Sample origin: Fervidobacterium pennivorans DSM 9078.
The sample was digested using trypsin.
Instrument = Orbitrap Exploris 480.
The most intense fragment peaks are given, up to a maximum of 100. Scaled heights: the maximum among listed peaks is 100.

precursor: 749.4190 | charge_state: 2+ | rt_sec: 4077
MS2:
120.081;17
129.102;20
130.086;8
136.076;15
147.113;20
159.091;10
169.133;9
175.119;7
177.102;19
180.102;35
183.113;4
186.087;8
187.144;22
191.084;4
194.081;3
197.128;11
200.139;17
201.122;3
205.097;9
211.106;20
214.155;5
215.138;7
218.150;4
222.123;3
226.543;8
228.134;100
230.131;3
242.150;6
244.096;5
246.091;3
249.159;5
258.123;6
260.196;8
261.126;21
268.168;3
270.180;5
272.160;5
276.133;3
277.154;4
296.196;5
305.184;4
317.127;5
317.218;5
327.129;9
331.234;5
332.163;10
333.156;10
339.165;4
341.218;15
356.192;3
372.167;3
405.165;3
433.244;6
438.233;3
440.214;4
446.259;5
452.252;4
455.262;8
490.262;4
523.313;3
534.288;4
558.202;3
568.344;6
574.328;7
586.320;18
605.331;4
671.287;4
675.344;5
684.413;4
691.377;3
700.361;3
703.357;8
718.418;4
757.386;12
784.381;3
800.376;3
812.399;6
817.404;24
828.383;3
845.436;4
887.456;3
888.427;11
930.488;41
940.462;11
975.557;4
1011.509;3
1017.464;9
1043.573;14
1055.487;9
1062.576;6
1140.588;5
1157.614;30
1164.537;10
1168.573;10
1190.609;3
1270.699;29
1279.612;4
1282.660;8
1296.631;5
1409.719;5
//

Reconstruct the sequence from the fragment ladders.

Precursor m/z 749.4190, charge 2+, neutral mass 1496.823 Da.

Reading from the C-terminal end, the y series starts at water plus a proton (19.018):
y1 147.113: +128.095 = K
y2 260.196: +113.083 = L/I
y3 331.234: +71.038 = A
y4 446.259: +115.025 = D
y6 703.357: +257.098 = a gap consistent with A + W, or C(+57.02) + P, or E + Q
y7 817.404: +114.047 = N
y8 930.488: +113.084 = L/I
y9 1043.573: +113.085 = L/I
y10 1157.614: +114.041 = N
y11 1270.699: +113.085 = L/I
From the final y ion to the full peptide (MH+): 227.13 = a gap consistent with A + R, or L/I + N, or Q + V

Take a proton (1.007) as the start and read the b series from the N-terminus:
b2 228.134: +227.127 = a gap consistent with A + R, or L/I + N, or Q + V
b3 341.218: +113.084 = L/I
b4 455.262: +114.044 = N
b5 568.344: +113.082 = L/I

Sequence with mass gaps: {227.127}LNLLN{257.098}DALK. L is written for L/I.

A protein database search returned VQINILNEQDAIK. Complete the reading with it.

227.127 = VQ (calculated 227.127)
257.098 = EQ (calculated 257.101)
Its calculated mass is 1496.820 Da, and the precursor gives 1496.823.

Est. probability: 0.99
Fragment annotation:
| m/z | ion |
|---|---|
| 129.102 | y(1)-H2O |
| 130.086 | y(1)-NH3 |
| 147.113 | y(1) |
| 200.139 | a(2) |
| 211.106 | b(2)-NH3 |
| 214.155 | int. QI-CO |
| 228.134 | b(2) |
| 242.150 | int. QI |
| 260.196 | y(2) |
| 331.234 | y(3) |
| 341.218 | b(3) |
| 356.192 | int. QIN |
| 438.233 | b(4)-NH3 |
| 446.259 | y(4) |
| 455.262 | b(4) |
| 568.344 | b(5) |
| 703.357 | y(6) |
| 800.376 | y(7)-NH3 |
| 817.404 | y(7) |
| 930.488 | y(8) |
| 1043.573 | y(9) |
| 1140.588 | y(10)-NH3 |
| 1157.614 | y(10) |
| 1270.699 | y(11) |
Likely co-fragmented peptide: IM(ox)AWANMLQIDGAHNANASAK/3 at m/z 748.36, with y(2) 218.150, b(2) 261.126, y(3) 305.184, b(3) 332.163, y(5) 490.262, y(7) 675.344, y(8) 812.399, y(10) 940.462, y(11) 1055.487, y(12) 1168.573, y(13) 1296.631, y(14) 1409.719